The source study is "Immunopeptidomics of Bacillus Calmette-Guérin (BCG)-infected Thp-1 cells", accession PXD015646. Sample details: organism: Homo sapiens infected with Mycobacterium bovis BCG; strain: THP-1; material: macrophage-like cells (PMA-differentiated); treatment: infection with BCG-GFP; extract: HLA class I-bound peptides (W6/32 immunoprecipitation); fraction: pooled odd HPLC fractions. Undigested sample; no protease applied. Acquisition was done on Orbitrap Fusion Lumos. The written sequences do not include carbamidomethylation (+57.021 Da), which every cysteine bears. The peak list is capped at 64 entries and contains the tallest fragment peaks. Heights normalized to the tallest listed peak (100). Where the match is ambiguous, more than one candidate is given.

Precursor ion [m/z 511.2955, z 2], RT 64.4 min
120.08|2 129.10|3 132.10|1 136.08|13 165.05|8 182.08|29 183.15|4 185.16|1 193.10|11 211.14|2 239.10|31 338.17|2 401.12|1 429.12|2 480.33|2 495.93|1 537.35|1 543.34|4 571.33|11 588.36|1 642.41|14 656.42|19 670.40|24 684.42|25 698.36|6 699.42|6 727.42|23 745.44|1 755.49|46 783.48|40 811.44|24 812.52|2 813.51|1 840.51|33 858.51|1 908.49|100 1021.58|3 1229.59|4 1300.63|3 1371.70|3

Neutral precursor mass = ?
Neutral mass = 2 × (m/z − 1.00728) = 1020.576 Da.

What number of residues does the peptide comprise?
Number of residues: 9.

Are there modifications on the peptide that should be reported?
The answer is no.

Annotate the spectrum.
[(120.08, "imm(F)"), (136.08, "imm(Y)"), (182.08, "y1"), (183.15, "a2"), (211.14, "b2"), (239.10, "y2"), (338.17, "y3"), (480.33, "b4"), (537.35, "b5"), (571.33, "internal PIRGF"), (656.42, "a6"), (670.40, "internal PIRGFV"), (684.42, "b6"), (698.36, "y6"), (755.49, "a7"), (783.48, "b7"), (811.44, "y7"), (840.51, "b8"), (908.49, "y8"), (1021.58, "parent")]

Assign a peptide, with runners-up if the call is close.
LPIRGFVGY
Probability: 0.99

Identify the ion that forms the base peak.
The peak at m/z 908.49 belongs to y8, i.e. the last 8 residues (PIRGFVGY), charge 1+.

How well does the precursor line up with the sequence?
Using the theoretical m/z of 511.2951, one obtains an error of +0.8 ppm.